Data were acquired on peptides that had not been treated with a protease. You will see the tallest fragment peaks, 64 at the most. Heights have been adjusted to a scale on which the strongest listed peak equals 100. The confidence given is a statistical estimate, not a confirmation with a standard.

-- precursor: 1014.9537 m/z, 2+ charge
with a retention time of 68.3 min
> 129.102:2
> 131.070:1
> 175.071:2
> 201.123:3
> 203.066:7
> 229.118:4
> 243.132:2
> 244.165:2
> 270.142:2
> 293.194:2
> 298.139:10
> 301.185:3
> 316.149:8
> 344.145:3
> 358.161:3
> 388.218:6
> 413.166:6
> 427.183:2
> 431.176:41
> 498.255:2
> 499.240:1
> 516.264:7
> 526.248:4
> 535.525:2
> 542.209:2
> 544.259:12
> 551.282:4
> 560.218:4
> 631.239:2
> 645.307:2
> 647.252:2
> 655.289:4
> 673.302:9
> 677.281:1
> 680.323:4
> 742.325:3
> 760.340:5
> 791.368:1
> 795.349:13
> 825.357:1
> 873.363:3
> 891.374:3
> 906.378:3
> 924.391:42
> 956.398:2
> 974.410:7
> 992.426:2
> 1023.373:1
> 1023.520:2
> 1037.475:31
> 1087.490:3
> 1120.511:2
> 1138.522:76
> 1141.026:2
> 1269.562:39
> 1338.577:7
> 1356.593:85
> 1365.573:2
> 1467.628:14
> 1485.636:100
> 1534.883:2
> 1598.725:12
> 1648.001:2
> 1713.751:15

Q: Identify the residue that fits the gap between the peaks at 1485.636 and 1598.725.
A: They sit 113.089 apart, and that matches leucine or isoleucine (L/I) (residue mass 113.084).

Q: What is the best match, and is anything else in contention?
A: DSLDIESMTIEDEYSGPK
Certainty: high
Lower-ranked matches: none

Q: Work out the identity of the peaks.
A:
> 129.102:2 y1-H2O
> 131.070:1 n/a
> 175.071:2 a2
> 201.123:3 int SL
> 203.066:7 b2
> 229.118:4 int LD
> 243.132:2 int IE
> 244.165:2 y2
> 270.142:2 n/a
> 293.194:2 n/a
> 298.139:10 b3-H2O
> 301.185:3 y3
> 316.149:8 b3
> 344.145:3 n/a
> 358.161:3 int DIE
> 388.218:6 y4
> 413.166:6 b4-H2O
> 427.183:2 n/a
> 431.176:41 b4
> 498.255:2 n/a
> 499.240:1 n/a
> 516.264:7 a5
> 526.248:4 b5-H2O
> 535.525:2 n/a
> 542.209:2 n/a
> 544.259:12 b5
> 551.282:4 y5
> 560.218:4 n/a
> 631.239:2 n/a
> 645.307:2 a6
> 647.252:2 n/a
> 655.289:4 b6-H2O
> 673.302:9 b6
> 677.281:1 n/a
> 680.323:4 y6
> 742.325:3 b7-H2O
> 760.340:5 b7
> 791.368:1 n/a
> 795.349:13 y7
> 825.357:1 n/a
> 873.363:3 b8-H2O
> 891.374:3 b8
> 906.378:3 y8-H2O
> 924.391:42 y8
> 956.398:2 n/a
> 974.410:7 b9-H2O
> 992.426:2 b9
> 1023.373:1 n/a
> 1023.520:2 n/a
> 1037.475:31 y9
> 1087.490:3 b10-H2O
> 1120.511:2 y10-H2O
> 1138.522:76 y10
> 1141.026:2 n/a
> 1269.562:39 y11
> 1338.577:7 y12-H2O
> 1356.593:85 y12
> 1365.573:2 n/a
> 1467.628:14 y13-H2O
> 1485.636:100 y13
> 1534.883:2 n/a
> 1598.725:12 y14
> 1648.001:2 n/a
> 1713.751:15 y15

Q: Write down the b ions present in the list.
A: b2, b3, b4, b5, b6, b7, b8 and b9.